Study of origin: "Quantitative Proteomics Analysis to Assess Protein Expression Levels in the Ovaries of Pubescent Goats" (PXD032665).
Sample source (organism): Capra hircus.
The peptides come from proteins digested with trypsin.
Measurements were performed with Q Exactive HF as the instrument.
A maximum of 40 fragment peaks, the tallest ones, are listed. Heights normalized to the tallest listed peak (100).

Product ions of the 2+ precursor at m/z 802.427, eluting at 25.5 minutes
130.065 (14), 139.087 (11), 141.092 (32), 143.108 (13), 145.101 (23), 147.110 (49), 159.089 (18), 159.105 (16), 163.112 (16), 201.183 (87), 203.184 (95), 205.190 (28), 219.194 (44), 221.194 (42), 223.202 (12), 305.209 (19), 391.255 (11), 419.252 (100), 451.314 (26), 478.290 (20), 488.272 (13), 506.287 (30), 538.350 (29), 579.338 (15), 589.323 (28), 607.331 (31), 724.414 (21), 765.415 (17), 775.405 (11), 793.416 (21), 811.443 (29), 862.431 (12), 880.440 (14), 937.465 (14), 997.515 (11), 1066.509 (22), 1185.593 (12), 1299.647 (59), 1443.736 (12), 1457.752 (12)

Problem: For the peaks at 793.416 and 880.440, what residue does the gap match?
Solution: Measured gap 87.024 versus residue mass 87.032: a match to serine (S).

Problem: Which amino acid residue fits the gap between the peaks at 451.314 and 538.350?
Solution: The two peaks differ by 87.036; this matches serine (S), residue mass 87.032.

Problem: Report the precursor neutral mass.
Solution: 1602.839 Da = 2 × (m/z − 1.00728).

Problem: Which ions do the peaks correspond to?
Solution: 419.25 (b1); 607.33 (b3); 506.29 (b2); 538.35 (y2); 811.44 (y5); 589.32 (b3-H2O); 451.31 (y1); 1066.51 (b7); 724.41 (y4); 793.42 (b4); 478.29 (a2); 305.21 (intact tag); 159.09 (imm. W); 765.42 (a4); 579.34 (a3); 937.47 (b6); 880.44 (b5); 488.27 (b2-H2O); 1185.59 (y8); 862.43 (b5-H2O); 997.52 (y6); 775.41 (b4-H2O); 391.26 (a1)

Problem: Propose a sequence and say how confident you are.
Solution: (+304.21)-NSTWSGESK(+304.21)
Probability: 0.99

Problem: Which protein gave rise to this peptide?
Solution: Nucleolin (NCL, A0A452E5S8), residues 435 to 443; the same sequence is also encoded elsewhere (other genes: 2).